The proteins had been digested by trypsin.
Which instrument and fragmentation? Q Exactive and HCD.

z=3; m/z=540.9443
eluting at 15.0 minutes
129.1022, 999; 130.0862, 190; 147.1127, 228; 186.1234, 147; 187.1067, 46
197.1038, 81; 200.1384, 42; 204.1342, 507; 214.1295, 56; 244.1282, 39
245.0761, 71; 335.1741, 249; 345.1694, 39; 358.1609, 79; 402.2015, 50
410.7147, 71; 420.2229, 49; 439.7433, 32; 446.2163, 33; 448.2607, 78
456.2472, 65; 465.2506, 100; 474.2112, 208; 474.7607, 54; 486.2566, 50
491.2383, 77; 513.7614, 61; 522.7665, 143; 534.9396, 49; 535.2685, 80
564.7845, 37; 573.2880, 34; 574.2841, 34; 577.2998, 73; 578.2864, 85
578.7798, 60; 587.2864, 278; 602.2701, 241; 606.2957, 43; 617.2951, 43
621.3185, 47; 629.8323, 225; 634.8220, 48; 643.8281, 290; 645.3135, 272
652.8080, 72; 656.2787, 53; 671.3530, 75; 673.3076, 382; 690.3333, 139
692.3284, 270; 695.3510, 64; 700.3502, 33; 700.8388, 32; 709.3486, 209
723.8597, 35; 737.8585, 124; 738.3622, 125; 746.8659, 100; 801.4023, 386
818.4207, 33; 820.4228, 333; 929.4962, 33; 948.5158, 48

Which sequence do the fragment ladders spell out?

The precursor is at m/z 540.9443, its charge is 3+, and its neutral mass is 1619.811 Da.

y series, C-terminal end first, starting from the mass of water plus a proton (19.018):
y1 147.1127: +128.0949 = K
y2 204.1342: +57.0215 = G
y3 335.1741: +131.0399 = M
y4 448.2607: +113.0866 = L/I
y5 577.2998: +129.0391 = E
y6 692.3284: +115.0286 = D
y7 820.4228: +128.0944 = K
y8 948.5158: +128.0930 = K
Between the last y ion and the whole peptide (MH+): 672.30 = residues not identified by this step

The b-ion series, read from the N-terminus, with a start of 1.007 (one proton):
b2 214.1295: +213.1222 = perhaps G + R, or N + V (order unknown)
b3 345.1694: +131.0399 = M
b4 474.2112: +129.0418 = E
b5 602.2701: +128.0589 = Q
b6 673.3076: +71.0375 = A
b7 801.4023: +128.0947 = K
b8 929.4962: +128.0939 = K

So far the sequence reads [gap 213.1222]MEQAKKDELMGK, with masses in place of the unread parts. L = Leu or Ile.

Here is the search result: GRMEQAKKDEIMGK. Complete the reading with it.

213.1222 Da is GR, whose residues add up to 213.123.
Whole peptide: calculated 1619.812 Da, measured 1619.811.

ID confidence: secure, 99%
Peak labels: 129.10: y(1)-18, 204.13: y(2), 801.40: b(7), 673.31: b(6), 820.42: y(7), 643.83: b(11)^2, 587.29: b(10)^2, 645.31: a(6), 692.33: y(6), 335.17: y(3), 602.27: b(5), 147.11: y(1), 709.35: b(12)^2, 474.21: b(4), 130.09: y(1)-17, 186.12: y(2)-18, 522.77: b(9)^2, 738.36: b(13)^2 13C, 737.86: b(13)^2, 465.25: b(8)^2, 578.29: b(10)-18^2, 197.10: b(2)-17, 535.27: precursor-17^3, 358.16: int DEI, 448.26: y(4), 577.30: y(5), 410.71: y(7)^2, 245.08: int DE, 456.25: b(8)-18^2, 695.35: y(12)-18^2, 513.76: b(9)-18^2, 214.13: b(2), 474.76: y(8)^2, 656.28: b(6)-17, 486.26: int KDEI, 402.20: y(7)-17^2, 534.94: precursor-18^3, 634.82: b(11)-18^2, 948.52: y(8), 187.11: y(2)-17, 200.14: int AK, 244.13: int KD, 345.17: b(3), 700.35: b(12)-18^2, 929.50: b(8), 446.22: a(4), 700.84: b(12)-17^2